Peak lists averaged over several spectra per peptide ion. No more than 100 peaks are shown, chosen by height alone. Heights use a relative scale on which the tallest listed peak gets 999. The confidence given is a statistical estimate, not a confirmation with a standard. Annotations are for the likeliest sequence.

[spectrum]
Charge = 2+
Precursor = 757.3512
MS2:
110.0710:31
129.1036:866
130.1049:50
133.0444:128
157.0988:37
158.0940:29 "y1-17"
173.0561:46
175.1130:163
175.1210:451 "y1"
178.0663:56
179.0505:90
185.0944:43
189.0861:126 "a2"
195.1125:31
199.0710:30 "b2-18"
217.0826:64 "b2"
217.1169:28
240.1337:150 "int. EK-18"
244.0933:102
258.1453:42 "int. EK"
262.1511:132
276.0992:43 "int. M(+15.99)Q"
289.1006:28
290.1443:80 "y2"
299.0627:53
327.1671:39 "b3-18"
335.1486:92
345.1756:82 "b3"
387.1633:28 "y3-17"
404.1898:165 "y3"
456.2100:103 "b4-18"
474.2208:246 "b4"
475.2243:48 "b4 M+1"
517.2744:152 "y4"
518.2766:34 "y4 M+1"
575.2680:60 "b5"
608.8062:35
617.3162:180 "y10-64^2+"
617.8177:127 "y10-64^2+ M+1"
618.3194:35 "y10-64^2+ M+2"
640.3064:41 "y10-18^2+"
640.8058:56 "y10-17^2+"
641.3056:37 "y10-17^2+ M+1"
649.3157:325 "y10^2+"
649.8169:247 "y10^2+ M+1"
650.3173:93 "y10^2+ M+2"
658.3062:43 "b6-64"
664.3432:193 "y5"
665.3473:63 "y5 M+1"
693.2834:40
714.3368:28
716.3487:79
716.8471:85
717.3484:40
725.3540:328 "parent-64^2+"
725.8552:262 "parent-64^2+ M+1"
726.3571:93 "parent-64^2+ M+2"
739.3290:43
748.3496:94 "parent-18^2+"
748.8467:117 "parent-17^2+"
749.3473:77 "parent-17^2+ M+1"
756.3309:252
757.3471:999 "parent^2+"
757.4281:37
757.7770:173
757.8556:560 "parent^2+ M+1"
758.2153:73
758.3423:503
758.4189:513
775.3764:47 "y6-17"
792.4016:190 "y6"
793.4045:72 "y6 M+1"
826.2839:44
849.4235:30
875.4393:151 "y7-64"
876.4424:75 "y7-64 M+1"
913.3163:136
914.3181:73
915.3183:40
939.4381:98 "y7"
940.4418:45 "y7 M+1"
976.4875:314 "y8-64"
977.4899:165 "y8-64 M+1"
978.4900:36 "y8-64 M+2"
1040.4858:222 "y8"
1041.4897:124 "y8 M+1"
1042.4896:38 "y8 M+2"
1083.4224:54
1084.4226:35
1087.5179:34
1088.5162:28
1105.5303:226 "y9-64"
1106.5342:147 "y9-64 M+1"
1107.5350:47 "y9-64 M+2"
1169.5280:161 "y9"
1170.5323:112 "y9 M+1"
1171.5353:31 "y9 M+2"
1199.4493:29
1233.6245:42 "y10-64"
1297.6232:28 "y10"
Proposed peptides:
1. SEKETM(+15.99)QFLNDR (99%)
Calculated monoisotopic mass: 1512.6879 Da | Share of listed intensity explained: 65%

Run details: Biological source: Homo sapiens. The fragmentation method was HCD.